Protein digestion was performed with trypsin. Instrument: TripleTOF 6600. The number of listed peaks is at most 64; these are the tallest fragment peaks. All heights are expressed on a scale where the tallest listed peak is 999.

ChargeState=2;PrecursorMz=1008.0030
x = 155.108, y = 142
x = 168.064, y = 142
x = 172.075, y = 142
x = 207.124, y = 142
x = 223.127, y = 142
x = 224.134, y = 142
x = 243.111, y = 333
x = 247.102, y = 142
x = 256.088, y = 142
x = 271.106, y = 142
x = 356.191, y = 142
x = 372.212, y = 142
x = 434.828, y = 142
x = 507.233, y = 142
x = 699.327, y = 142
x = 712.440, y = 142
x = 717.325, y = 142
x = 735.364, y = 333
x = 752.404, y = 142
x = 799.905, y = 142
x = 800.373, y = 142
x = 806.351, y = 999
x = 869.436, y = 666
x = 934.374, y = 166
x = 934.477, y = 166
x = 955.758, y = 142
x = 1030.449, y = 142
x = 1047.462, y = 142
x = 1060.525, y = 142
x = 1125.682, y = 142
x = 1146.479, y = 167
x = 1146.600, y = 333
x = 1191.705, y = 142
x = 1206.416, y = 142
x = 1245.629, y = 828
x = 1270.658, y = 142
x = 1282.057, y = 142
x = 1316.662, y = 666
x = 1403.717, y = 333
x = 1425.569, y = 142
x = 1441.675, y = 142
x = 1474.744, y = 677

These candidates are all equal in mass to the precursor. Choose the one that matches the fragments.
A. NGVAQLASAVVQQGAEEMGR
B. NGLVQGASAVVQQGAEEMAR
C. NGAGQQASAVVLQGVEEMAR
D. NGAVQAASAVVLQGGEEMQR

D = NGAVQAASAVVLQGGEEMQR. Looking at matched b and y ions, we get 1 for A, 1 for B, 2 for C and 12 for D.

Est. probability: 99%
Fragment annotation: 172.075 = b2; 243.111 = b3; 356.191 = internal GAVQ; 699.327 = b8; 806.351 = y7; 869.436 = b10; 934.374 = y8; 1030.449 = y9-NH3; 1047.462 = y9; 1146.600 = y10; 1245.629 = y11; 1316.662 = y12; 1403.717 = y13; 1474.744 = y14